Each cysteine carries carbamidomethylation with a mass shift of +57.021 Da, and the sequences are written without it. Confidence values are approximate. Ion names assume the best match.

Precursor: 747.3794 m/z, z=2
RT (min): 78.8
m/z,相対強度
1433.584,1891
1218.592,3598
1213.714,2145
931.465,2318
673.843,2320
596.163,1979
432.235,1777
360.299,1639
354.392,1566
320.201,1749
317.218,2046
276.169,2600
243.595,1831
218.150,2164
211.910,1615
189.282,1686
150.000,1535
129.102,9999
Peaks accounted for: y1-H2O+ at 129.102, y2+ at 218.150, b2+ at 276.169, y3+ at 317.218, y13++ at 673.843, y9+ at 931.465, y12+ at 1218.592
Best match: FKDTAGIEAEDVAK (prob. 0.90)
Modified residues: none; Monoisotopic mass: 1492.7409 Da; Mass error: +2.2 ppm; Explained intensity: 56%; From protein: Glycine cleavage system P protein (LOC112278523, A0A2K1IAR7); Taxon: Physcomitrium patens; Order taken from the database: D3-A5, G6-D11, A13-K14

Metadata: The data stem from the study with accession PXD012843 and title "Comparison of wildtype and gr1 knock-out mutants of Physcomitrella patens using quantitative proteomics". The sample is from Physcomitrium patens. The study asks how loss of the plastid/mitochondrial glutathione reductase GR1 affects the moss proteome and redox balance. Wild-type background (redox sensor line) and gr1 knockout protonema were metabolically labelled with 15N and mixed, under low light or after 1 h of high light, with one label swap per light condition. Recorded for this sample: material: protonema; treatment: high light; time: 1 h; mixed genotypes: wild type background (plastid roGFP2 sensor line) and gr1 knockout. The enzyme used for digestion was trypsin. How were the spectra acquired? On Q Exactive, using HCD.